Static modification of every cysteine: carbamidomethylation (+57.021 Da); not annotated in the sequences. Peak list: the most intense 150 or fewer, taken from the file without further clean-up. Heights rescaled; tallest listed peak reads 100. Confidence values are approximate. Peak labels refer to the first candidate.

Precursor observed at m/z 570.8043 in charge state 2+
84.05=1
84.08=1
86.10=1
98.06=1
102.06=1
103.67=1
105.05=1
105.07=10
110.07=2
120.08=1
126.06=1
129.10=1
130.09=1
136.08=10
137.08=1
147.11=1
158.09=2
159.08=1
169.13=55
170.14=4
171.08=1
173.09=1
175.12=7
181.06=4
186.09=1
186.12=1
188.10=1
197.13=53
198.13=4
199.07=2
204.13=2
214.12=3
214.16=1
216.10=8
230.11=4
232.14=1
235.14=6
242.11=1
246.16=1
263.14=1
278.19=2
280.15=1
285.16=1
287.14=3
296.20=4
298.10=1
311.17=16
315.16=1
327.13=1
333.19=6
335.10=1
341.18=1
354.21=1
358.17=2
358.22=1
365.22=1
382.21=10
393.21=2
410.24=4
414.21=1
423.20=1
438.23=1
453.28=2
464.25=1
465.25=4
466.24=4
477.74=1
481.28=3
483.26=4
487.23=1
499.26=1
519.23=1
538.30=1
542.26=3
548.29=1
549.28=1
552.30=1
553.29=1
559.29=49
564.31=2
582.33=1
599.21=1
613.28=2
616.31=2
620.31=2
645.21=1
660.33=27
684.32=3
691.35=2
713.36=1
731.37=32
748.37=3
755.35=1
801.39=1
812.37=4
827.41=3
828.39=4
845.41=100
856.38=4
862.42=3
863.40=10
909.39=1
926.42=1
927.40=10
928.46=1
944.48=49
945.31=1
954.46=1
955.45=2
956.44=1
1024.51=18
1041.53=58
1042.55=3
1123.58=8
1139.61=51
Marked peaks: 175.12 y1 +R, 246.16 y2 +A, 333.19 y3 +S, 559.29 y5 +PE, 280.15 y5 2+, 660.33 y6 +T, 731.37 y7 +A, 845.41 y8 +N, 944.48 y9 +V, 1041.53 y10 +P, 197.13 b2 +VP, 296.20 b3 +V, 410.24 b4 +N, 481.28 b5 +A, 582.33 b6 +T, 158.09 y1-NH3, 542.26 y5-NH3, 713.36 y7-H2O, 827.41 y8-H2O, 828.39 y8-NH3, 414.21 y8-H2O 2+, 1024.51 y10-NH3, 278.19 b3-H2O, 393.21 b4-NH3, 464.25 b5-NH3, 564.31 b6-H2O, 169.13 a2, 453.28 a5, 159.08 internal-SA, 173.09 internal-AT, 186.09 internal-NA, 186.12 internal-VN-CO, 214.12 internal-VN, 285.16 internal-VNA, 287.14 internal-NAT, 311.17 internal-PVN, 382.21 internal-PVNA, 483.26 internal-PVNAT, 84.05 immonium E-H2O, 102.06 immonium E, 170.14 a2 isotope, 198.13 b2 isotope, 1042.55 y10 isotope
Call: VPVNATPESAR, 99%
Modifications: none
Molecular formula: C48H81N15O17
Calculated monoisotopic mass: 1139.5935 Da
Explained intensity: 72%
Backbone bonds with an ion: 9 of 10
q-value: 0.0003
Observed mass: 1139.594 Da

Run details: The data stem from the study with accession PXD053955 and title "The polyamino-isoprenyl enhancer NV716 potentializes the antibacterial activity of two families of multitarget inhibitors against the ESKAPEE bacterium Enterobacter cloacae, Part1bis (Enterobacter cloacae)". The sample material stems from Enterobacter cloacae. The sample: strain: ATCC 23355; material: cell lysate; extract: streptavidin enrichment of click-labelled proteins. Proteolytic enzyme: trypsin. Instrument used: Q Exactive Plus. Multiply charged fragments may be listed at their singly charged m/z, since the data were charge-deconvoluted.